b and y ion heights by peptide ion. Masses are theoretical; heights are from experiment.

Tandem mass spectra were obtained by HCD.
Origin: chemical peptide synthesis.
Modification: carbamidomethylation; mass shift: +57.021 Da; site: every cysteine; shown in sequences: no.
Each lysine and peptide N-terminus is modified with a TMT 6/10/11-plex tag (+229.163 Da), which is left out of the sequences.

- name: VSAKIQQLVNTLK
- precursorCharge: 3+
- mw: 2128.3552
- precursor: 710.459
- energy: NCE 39
# peak_mz,norm. int.,Annotation
329.239,280,b1
376.276,539,y1
416.271,80,b2
422.786,240,b4(2+)
479.328,230,b5(2+)
487.308,60,b3
489.360,270,y2
543.358,500,b6(2+)
590.407,230,y3
607.387,999,b7(2+)
663.929,759,b8(2+)
704.450,769,y4
713.463,410,b9(2+)
770.485,200,b10(2+)
803.519,330,y5
821.009,100,b11(2+)
822.035,60,y10(2+)
844.566,50,b4
857.553,50,y11(2+)
877.551,30,b12(2+)
901.069,180,y12(2+)
916.603,130,y6
957.650,40,b5
1044.661,70,y7
1085.708,20,b6
1172.720,60,y8
1213.767,20,b7
1285.804,20,y9
1326.851,10,b8
1425.919,10,b9
END

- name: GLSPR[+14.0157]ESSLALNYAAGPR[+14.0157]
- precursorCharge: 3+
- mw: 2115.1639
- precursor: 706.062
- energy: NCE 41
# peak_mz,norm. int.,Annotation
172.108,240,y3(2+)
189.135,350,y1
286.187,90,y2
287.192,70,b1
343.209,120,y3
377.742,60,b5(2+)
400.276,180,b2
414.246,210,y4
442.264,50,b6(2+)
485.283,220,y5
487.308,549,b3
529.296,110,b8(2+)
585.838,230,b9(2+)
621.356,509,b10(2+)
648.346,230,y6
677.898,380,b11(2+)
734.920,999,b12(2+)
762.389,230,y7
815.439,80,y15(2+)
816.451,210,b13(2+)
851.970,120,b14(2+)
875.473,230,y8
887.488,70,b15(2+)
915.497,50,y17(2+)
915.999,50,b16(2+)
946.510,250,y9
964.526,60,b17(2+)
1059.595,110,y10
1146.627,90,y11
1233.659,80,y12
1241.705,70,b10
1362.701,60,y13
1468.832,50,b12
END

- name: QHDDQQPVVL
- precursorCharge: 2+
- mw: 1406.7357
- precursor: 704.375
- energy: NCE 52
# peak_mz,norm. int.,Annotation
132.102,20,y1
231.170,80,y2
330.239,390,y3
358.229,999,b1
427.204,200,b5(2+)
495.288,300,b2
610.315,270,b3
725.342,450,b4
853.400,80,b5
END

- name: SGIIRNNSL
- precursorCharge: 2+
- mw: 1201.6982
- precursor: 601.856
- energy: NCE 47
# peak_mz,norm. int.,Annotation
132.102,70,y1
219.134,80,y2
317.202,140,b1
374.224,500,b2
378.750,90,b5(2+)
435.772,30,b6(2+)
487.308,999,b3
492.793,30,b7(2+)
536.309,30,b8(2+)
600.392,250,b4
603.321,50,y5
716.405,40,y6
756.493,10,b5
886.510,40,y8
END

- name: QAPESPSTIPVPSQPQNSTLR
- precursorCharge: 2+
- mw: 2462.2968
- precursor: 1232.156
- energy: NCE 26
# peak_mz,norm. int.,Annotation
358.229,333,b1
429.266,999,b2
742.393,333,b5
769.420,666,y14(2+)
1127.580,666,y10
1140.610,666,b9
1323.702,999,y12
1336.731,333,b11
END

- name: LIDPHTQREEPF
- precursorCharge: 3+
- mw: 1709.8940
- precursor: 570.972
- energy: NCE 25
# peak_mz,norm. int.,Annotation
263.139,50,y2
522.249,40,y8(2+)
570.775,999,y9(2+)
571.365,500,b3
724.888,20,b10(2+)
906.432,40,y7
END

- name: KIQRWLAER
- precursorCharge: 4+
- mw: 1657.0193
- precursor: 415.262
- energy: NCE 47
# peak_mz,norm. int.,Annotation
175.119,999,y1
294.218,350,b1(2+)
304.162,90,y2
328.895,70,b4(3+)
350.760,140,b2(2+)
375.199,310,y3
390.922,10,b5(3+)
414.789,150,b3(2+)
488.283,230,y4
492.840,20,b4(2+)
536.307,20,y8(2+)
585.879,10,b5(2+)
587.428,40,b1
674.362,100,y5
END

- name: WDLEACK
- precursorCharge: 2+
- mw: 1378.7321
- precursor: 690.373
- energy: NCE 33
# peak_mz,norm. int.,Annotation
376.276,270,y1
416.250,350,b1
531.276,999,b2
536.306,280,y2
607.344,490,y3
644.361,210,b3
736.386,270,y4
773.403,380,b4
844.440,170,b5
849.470,519,y5
964.497,320,y6
1004.471,70,b6
END

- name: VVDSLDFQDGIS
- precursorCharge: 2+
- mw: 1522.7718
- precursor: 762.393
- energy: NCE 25
# peak_mz,norm. int.,Annotation
219.134,60,y2
329.239,80,b1
428.307,100,b2
543.334,70,b3
630.366,100,b4
743.450,440,b5
858.477,999,b6
1005.545,599,b7
1133.604,270,b8
1248.631,120,b9
1305.652,549,b10
END